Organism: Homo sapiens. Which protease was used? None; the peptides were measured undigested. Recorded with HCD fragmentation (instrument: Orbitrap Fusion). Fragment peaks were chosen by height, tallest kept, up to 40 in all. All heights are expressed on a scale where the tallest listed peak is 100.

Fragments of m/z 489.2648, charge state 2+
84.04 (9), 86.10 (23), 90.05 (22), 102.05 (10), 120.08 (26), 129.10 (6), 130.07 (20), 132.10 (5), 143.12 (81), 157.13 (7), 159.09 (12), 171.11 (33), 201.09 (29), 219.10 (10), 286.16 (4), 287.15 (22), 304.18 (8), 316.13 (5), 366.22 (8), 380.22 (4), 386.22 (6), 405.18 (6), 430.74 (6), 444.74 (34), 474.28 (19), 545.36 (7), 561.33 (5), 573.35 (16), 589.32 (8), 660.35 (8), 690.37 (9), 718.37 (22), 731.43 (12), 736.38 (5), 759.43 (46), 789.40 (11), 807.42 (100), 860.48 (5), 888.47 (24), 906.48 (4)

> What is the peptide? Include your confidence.
AVFRVWEA
Certainty: very high, 99%

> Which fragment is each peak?
* 84.04 = imm. E-H2O
* 90.05 = y1
* 102.05 = imm. E
* 120.08 = imm. F
* 143.12 = a2
* 159.09 = imm. W
* 171.11 = b2
* 201.09 = y2-H2O
* 219.10 = y2
* 286.16 = internal VW
* 304.18 = internal FR
* 316.13 = internal WE
* 380.22 = b6²⁺
* 405.18 = y3
* 444.74 = b7²⁺
* 474.28 = b4
* 545.36 = a5
* 573.35 = b5
* 589.32 = internal FRVW
* 660.35 = y5
* 731.43 = a6
* 759.43 = b6
* 789.40 = y6-H2O
* 807.42 = y6
* 860.48 = a7
* 888.47 = b7
* 906.48 = y7

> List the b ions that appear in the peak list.
b2, b4, b5, b6 and b7.

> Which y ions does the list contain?
y1, y2, y3, y5, y6 and y7.